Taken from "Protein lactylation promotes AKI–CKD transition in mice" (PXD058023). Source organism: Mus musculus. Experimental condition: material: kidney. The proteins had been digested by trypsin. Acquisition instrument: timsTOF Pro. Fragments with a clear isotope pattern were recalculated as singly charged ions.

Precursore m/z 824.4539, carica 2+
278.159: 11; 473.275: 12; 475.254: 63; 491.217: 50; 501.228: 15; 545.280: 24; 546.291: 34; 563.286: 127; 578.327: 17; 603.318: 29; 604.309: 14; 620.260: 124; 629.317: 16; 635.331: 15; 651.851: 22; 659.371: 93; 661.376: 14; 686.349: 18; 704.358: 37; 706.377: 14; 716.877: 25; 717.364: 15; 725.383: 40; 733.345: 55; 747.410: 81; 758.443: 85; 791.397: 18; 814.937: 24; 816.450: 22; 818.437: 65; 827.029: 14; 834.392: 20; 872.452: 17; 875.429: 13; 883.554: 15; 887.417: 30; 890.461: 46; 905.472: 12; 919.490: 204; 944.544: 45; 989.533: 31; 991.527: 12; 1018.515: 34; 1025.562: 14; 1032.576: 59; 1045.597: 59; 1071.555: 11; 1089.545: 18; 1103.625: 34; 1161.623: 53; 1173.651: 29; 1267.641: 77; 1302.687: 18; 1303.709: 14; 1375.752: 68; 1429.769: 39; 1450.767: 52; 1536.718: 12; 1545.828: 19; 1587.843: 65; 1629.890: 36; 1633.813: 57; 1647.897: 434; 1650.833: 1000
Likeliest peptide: VVFEQTK(+58.01)VIADNVK (prob. 75%)
Labelled peaks: prec = 1647.897; y6 = 659.371; y7 = 758.443; b4 = 475.254; y9 = 1045.597; b7 = 890.461; y8 = 944.544; y12(2+) = 725.383; b6 = 704.358; y5 = 546.291; b8 = 989.533; b10 = 1173.651; b5 = 603.318; y12-17(2+) = 716.877; y11(2+) = 651.851; b6-18 = 686.349; y11 = 1302.687; b7-18 = 872.452; b10-18(2+) = 578.327